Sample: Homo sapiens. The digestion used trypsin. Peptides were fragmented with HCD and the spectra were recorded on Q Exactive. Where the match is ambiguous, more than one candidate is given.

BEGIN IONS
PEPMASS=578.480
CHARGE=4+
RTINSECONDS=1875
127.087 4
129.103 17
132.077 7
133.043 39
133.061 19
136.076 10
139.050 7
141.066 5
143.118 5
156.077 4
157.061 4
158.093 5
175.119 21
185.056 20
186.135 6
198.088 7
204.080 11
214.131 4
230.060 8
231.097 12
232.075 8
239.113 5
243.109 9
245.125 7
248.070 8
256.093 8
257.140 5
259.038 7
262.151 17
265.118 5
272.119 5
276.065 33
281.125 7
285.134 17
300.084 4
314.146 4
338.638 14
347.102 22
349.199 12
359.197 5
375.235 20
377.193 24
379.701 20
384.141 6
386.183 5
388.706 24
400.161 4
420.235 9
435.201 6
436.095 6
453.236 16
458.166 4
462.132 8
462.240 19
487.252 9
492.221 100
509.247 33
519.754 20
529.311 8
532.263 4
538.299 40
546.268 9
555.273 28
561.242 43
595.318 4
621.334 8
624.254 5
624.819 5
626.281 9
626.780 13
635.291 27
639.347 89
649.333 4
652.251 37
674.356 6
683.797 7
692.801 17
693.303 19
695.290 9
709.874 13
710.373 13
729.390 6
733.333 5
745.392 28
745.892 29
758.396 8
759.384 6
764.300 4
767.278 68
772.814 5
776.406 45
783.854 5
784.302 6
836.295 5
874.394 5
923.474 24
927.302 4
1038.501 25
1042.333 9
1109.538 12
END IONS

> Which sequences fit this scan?
(+57.02)-RYDC(+57.02)DC(+57.02)DC(+57.02)ADFHTYLSR (probable, 85%)

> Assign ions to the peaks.
ion	m/z
immonium C(cam)	133.043
immonium Y	136.076
y1-17	158.093
y1	175.119
a1	186.135
C(+57.02)A-28 internal	204.080
b1	214.131
C(+57.02)A internal	232.075
HT internal	239.113
y2-17	245.125
DC(+57.02)-28 internal	248.070
FH-28 internal	257.140
y2	262.151
TY internal	265.118
DC(+57.02) internal	276.065
FH internal	285.134
DC(+57.02)A internal	347.102
a2	349.199
y3	375.235
b2	377.193
y6-18^2	379.701
b5^2	384.141
FHT internal	386.183
y6^2	388.706
DFH internal	400.161
C(+57.02)DC(+57.02) internal	436.095
y7-18^2	453.236
DC(+57.02)AD internal	462.132
y7^2	462.240
b3	492.221
y8^2	519.754
y4	538.299
y9-18^2	546.268
y9^2	555.273
y5-18	621.334
a4	624.254
y10-18^2	626.281
y10-17^2	626.780
y10^2	635.291
y5	639.347
b4	652.251
y11-18^2	683.797
y11^2	692.801
y11^2 iso1	693.303
y6-18	758.396
y6-17	759.384
y12-17^2	764.300
b5	767.278
y12^2	772.814
y6	776.406
y7	923.474
b6	927.302
y8	1038.501
b7	1042.333
y9	1109.538

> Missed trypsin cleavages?
1 missed, following R1.

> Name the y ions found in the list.
y1, y2, y3, y4, y5, y6, y7, y8, y9, y10, y11 and y12.